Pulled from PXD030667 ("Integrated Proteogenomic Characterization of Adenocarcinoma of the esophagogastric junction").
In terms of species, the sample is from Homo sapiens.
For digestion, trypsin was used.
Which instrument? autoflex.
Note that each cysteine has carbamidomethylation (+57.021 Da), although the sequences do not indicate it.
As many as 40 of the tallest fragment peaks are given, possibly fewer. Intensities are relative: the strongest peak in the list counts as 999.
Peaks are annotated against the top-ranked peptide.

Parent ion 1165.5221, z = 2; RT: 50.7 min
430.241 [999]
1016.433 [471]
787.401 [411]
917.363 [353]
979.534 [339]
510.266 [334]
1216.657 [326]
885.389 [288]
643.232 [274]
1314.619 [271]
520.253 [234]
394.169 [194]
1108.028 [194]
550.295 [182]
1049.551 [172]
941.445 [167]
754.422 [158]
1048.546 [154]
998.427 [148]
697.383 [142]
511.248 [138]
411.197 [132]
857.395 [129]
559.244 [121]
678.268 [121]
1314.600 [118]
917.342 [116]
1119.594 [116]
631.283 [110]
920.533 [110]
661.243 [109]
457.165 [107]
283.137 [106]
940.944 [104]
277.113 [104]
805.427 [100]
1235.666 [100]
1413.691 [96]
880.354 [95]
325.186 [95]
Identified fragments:
- 430.241: y(3)
- 1016.433: b(9)
- 917.363: b(8)
- 979.534: y(9)
- 510.266: int(PGQQV)
- 1216.657: y(12)-H3PO4
- 643.232: b(6)-H2O
- 1314.619: y(12)
- 550.295: int(PQGPAV)
- 1049.551: y(10)-H3PO4 13C
- 754.422: y(7)
- 1048.546: y(10)-H3PO4
- 998.427: b(9)-H2O
- 411.197: int(PGQQ)
- 1119.594: y(11)-H3PO4
- 661.243: b(6)
- 283.137: int(PGQ)
- 277.113: b(2)
- 1413.691: y(13)
- 325.186: int(QVP)
Matches:
* EFDDPGQQVPAS[Phospho]PQGPAVPWK	90%
Modifications: phosphorylation on S12 | Molecular formula: C102H149N26O35P | Calculated monoisotopic mass: 2329.0416 Da | Share of listed intensity explained: 61% | Bonds covered: 7 of 20 | Taxon: Homo sapiens | Precursor neutral mass: 2329.030 Da | Order not shown by the fragments: E1-F2, D3-G6, P10-S12, P13-Q14, G15-V18, P19-K21